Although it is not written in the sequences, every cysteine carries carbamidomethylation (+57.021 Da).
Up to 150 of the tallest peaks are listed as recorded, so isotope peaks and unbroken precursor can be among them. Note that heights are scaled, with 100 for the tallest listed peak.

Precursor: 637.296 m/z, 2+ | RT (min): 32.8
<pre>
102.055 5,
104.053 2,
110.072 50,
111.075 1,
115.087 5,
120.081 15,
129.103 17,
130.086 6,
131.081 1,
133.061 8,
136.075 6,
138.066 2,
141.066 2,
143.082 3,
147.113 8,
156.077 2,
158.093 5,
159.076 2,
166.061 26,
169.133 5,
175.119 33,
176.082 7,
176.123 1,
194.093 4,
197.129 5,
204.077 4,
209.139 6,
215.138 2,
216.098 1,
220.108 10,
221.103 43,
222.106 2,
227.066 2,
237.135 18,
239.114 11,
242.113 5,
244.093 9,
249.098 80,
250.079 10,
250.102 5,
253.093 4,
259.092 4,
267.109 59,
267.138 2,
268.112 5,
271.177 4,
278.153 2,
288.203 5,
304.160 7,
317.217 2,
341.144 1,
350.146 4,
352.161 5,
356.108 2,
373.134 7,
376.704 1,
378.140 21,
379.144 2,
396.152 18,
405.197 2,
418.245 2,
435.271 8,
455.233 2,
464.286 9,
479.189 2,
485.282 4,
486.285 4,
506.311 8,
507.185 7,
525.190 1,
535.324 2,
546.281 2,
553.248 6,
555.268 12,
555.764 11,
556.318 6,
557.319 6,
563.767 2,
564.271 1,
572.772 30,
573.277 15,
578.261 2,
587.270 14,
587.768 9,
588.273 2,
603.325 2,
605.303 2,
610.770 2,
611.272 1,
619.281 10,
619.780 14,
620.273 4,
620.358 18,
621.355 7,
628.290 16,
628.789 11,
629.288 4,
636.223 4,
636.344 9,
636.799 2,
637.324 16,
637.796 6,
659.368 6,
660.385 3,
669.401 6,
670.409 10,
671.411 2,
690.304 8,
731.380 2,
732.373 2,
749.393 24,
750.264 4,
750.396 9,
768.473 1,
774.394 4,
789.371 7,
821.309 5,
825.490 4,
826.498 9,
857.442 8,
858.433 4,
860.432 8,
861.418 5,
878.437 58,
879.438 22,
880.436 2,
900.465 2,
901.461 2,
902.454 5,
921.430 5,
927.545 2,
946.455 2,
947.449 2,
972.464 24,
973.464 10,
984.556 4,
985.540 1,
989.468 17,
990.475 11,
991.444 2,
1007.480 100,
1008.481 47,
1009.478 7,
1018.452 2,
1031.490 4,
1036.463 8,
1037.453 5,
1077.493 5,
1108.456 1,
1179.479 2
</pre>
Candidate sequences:
- EHEEENAFLR	99%
Elemental formula: C54H80N16O20
Calculated mass: 1272.5735 Da
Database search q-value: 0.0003
Neutral mass: 1272.577 Da
Order not shown by the fragments: none
Annotated peaks: 1007.48 -> y8+, 249.10 -> b2-H2O+, 267.11 -> b2+, 878.44 -> y7+, 110.07 -> imm. H, 1008.48 -> y8+ isotope, 175.12 -> y1+, 572.77 -> y9++, 749.39 -> y6+, 879.44 -> y7+ isotope, 378.14 -> b3-H2O+, 620.36 -> y5+, 396.15 -> b3+, 989.47 -> y8-H2O+, 628.29 -> precursor-H2O++, 120.08 -> imm. F, 573.28 -> y9++ isotope, 628.79 -> precursor-H2O++ isotope, 239.11 -> a2+, 990.48 -> y8-H2O+ isotope, 244.09 -> internal EN, 750.40 -> y6+ isotope, 435.27 -> y3+, 860.43 -> y7-H2O+, 506.31 -> y4+, 1009.48 -> y8+ 2nd isotope, 507.19 -> b4-H2O+, 373.13 -> internal EEN, 250.10 -> b2-H2O+ isotope, 158.09 -> y1-NH3+, 268.11 -> b2+ isotope, 102.06 -> a1+, 821.31 -> b7-H2O+, 288.20 -> y2+, 861.42 -> y7-NH3+, 629.29 -> precursor-H2O++ 2nd isotope, 259.09 -> internal EE, 271.18 -> y2-NH3+, 750.26 -> b6-H2O+, 731.38 -> y6-H2O+, 379.14 -> b3-H2O+ isotope, 732.37 -> y6-NH3+, 563.77 -> y9-H2O++, 603.33 -> y5-NH3+, 418.25 -> y3-NH3+, 880.44 -> y7+ 2nd isotope, 525.19 -> b4+, 176.12 -> y1+ isotope, 564.27 -> y9-H2O++ isotope, 216.10 -> internal EN-CO, 111.08 -> imm. H isotope

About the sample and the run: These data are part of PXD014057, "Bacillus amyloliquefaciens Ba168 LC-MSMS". The sample was sourced from Bacillus amyloliquefaciens. Digestion of the proteins employed trypsin. Instrument for these spectra: Q Exactive.